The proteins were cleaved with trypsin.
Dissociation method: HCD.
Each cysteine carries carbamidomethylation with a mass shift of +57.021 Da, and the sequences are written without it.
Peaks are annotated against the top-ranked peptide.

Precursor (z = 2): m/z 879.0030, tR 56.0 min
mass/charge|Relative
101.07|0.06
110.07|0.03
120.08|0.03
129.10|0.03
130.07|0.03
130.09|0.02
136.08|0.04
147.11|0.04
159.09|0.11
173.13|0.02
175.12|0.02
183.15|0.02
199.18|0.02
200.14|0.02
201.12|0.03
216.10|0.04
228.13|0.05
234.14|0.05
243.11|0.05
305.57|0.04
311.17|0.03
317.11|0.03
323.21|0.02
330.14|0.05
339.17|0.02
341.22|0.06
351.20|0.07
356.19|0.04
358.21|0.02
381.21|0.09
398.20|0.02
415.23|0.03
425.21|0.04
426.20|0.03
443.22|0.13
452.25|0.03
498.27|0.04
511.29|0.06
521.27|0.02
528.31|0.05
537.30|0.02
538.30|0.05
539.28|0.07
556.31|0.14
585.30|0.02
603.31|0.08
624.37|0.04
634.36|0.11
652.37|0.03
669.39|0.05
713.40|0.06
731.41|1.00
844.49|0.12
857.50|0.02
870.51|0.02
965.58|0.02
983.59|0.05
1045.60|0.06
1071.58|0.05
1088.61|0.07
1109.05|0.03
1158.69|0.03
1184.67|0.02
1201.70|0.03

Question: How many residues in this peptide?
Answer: Its length is 16 residues.

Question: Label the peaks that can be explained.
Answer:
147.11: y1+ +K
234.14: y2+ +S
381.21: y3+ +F
537.30: y5+ +GV
634.36: y6+ +P
731.41: y7+ +P
844.49: y8+ +I
1088.61: y10+ +SR(+0.98)
1201.70: y11+ +I
201.12: b2+ +LS
443.22: b4+ +QN
556.31: b5+ +L
669.39: b6+ +I
129.10: y1-H2O+
130.09: y1-NH3+
713.40: y7-H2O+
1071.58: y10-NH3+
1184.67: y11-NH3+
311.17: b3-H2O+
425.21: b4-H2O+
426.20: b4-NH3+
538.30: b5-H2O+
539.28: b5-NH3+
652.37: b6-NH3+
173.13: a2+
415.23: a4+
528.31: a5+
200.14: int NL-CO
216.10: int SQ
228.13: int NL
243.11: int QN
330.14: int SQN
341.22: int NLI
351.20: int PPGV
356.19: int QNL
358.21: int ISR(+0.98)
498.27: int PPGVF
585.30: int PPGVFS
101.07: imm(Q)
120.08: imm(F)

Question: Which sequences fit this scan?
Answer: LSQNLISR(+0.98)IPPGVFSK
Chance of being right: 90%

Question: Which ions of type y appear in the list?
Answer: y1, y2, y3, y5, y6, y7, y8, y10 and y11.

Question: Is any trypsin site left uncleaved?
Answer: Missed cleavages: none.